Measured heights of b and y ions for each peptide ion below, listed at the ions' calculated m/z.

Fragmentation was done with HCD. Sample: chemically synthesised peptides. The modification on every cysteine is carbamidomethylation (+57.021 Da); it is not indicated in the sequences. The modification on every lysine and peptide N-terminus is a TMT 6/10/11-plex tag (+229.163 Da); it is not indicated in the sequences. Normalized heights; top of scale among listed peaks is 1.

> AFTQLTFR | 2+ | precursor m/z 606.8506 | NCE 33
175.119 | 1.00 (y_1+)
301.207 | 0.52 (b_1+)
322.187 | 0.13 (y_2+)
423.235 | 0.11 (y_3+)
448.276 | 0.26 (b_2+)
536.319 | 0.08 (y_4+)
549.323 | 0.21 (b_3+)
664.378 | 0.11 (y_5+)
677.382 | 0.71 (b_4+)
765.425 | 0.21 (y_6+)
790.466 | 0.52 (b_5+)
891.514 | 0.44 (b_6+)
912.494 | 0.44 (y_7+)
1038.582 | 0.15 (b_7+)

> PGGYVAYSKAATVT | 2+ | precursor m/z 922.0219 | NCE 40
120.066 | 0.02 (y_1+)
327.223 | 0.04 (b_1+)
384.244 | 0.29 (b_2+)
441.266 | 0.57 (b_3+)
604.329 | 1.00 (b_4+)
691.398 | 0.50 (b_9++)
703.398 | 0.84 (b_5+)
726.916 | 0.40 (b_10++)
762.435 | 0.30 (b_11++)
774.435 | 0.76 (b_6+)
812.959 | 0.15 (b_12++)
819.514 | 0.10 (y_6+)
862.493 | 0.03 (b_13++)
906.546 | 0.12 (y_7+)
937.498 | 0.32 (b_7+)
1024.530 | 0.18 (b_8+)
1069.609 | 0.08 (y_8+)
1140.646 | 0.06 (y_9+)

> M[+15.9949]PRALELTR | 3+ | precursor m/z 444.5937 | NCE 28
175.119 | 1.00 (y_1+)
276.167 | 0.17 (y_2+)
315.683 | 0.12 (b_3++)
316.192 | 0.07 (y_5++)
351.202 | 0.01 (b_4++)
351.711 | 0.01 (y_6++)
377.206 | 0.28 (b_1+)
389.251 | 0.64 (y_3+)
407.744 | 0.04 (b_5++)
472.265 | 0.43 (b_6++)
478.288 | 0.86 (y_8++)
518.293 | 0.86 (y_4+)
528.807 | 0.21 (b_7++)
579.331 | 0.16 (b_8++)
631.377 | 0.51 (y_5+)
702.414 | 0.62 (y_6+)
943.523 | 0.03 (b_6+)

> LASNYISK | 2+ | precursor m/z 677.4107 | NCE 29
343.254 | 0.96 (b_1+)
376.276 | 0.24 (y_1+)
414.291 | 0.47 (b_2+)
463.308 | 0.57 (y_2+)
501.323 | 0.25 (b_3+)
576.392 | 0.46 (y_3+)
615.366 | 0.28 (b_4+)
739.455 | 0.30 (y_4+)
778.430 | 0.43 (b_5+)
853.498 | 0.23 (y_5+)
891.514 | 0.39 (b_6+)
940.530 | 0.59 (y_6+)
978.546 | 0.23 (b_7+)
1011.567 | 1.00 (y_7+)

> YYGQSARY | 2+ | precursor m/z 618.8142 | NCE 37
182.081 | 0.20 (y_1+)
338.182 | 0.07 (y_2+)
409.219 | 0.08 (y_3+)
496.251 | 0.13 (y_4+)
528.277 | 0.41 (b_7++)
613.318 | 1.00 (b_3+)
624.310 | 0.24 (y_5+)
741.377 | 0.90 (b_4+)
828.409 | 0.73 (b_5+)
844.395 | 0.18 (y_7+)
899.446 | 0.49 (b_6+)

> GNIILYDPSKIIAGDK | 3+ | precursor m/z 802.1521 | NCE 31
376.276 | 0.12 (y_1+)
401.235 | 0.03 (b_2+)
514.319 | 0.05 (b_3+)
548.324 | 0.03 (y_3+)
601.897 | 0.02 (y_7++)
619.361 | 0.06 (y_4+)
627.403 | 0.05 (b_4+)
693.940 | 1.00 (y_9++)
732.445 | 0.05 (y_5+)
740.487 | 0.05 (b_5+)
751.453 | 0.02 (y_10++)
780.464 | 0.07 (b_10++)
832.985 | 0.03 (y_11++)
837.006 | 0.06 (b_11++)
845.529 | 0.03 (y_6+)
889.527 | 0.03 (y_12++)
893.548 | 0.04 (b_12++)
903.550 | 0.02 (b_6+)
929.066 | 0.02 (b_13++)
946.069 | 0.03 (y_13++)
1015.090 | 0.05 (b_15++)
1018.577 | 0.28 (b_7+)

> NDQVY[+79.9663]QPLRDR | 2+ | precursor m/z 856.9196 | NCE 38
175.119 | 0.77 (y_1+)
290.146 | 0.17 (y_2+)
344.213 | 0.28 (b_1+)
446.247 | 0.02 (y_3+)
459.240 | 1.00 (b_2+)
587.299 | 0.31 (b_3+)
627.803 | 0.02 (y_9++)
656.384 | 0.09 (y_5+)
685.317 | 0.01 (y_10++)
686.367 | 0.23 (b_4+)
712.350 | 0.11 (b_9++)
769.864 | 0.37 (b_10++)
784.442 | 0.04 (y_6+)
929.397 | 0.10 (b_5+)
1027.472 | 0.07 (y_7+)
1057.455 | 0.15 (b_6+)
1126.541 | 0.04 (y_8+)
1154.508 | 0.02 (b_7+)
1254.599 | 0.09 (y_9+)
1267.592 | 0.04 (b_8+)
1369.626 | 0.03 (y_10+)
1423.693 | 0.02 (b_9+)
1538.720 | 0.15 (b_10+)

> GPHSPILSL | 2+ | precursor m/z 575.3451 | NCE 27
132.102 | 0.01 (y_1+)
219.134 | 0.10 (y_2+)
304.671 | 0.10 (b_4++)
332.218 | 0.05 (y_3+)
353.198 | 0.10 (b_5++)
409.740 | 1.00 (b_6++)
466.282 | 0.73 (b_7++)
509.798 | 0.27 (b_8++)
521.303 | 0.12 (b_3+)
542.355 | 0.11 (y_5+)
608.335 | 0.28 (b_4+)
629.387 | 0.03 (y_6+)
818.472 | 0.10 (b_6+)
931.556 | 0.05 (b_7+)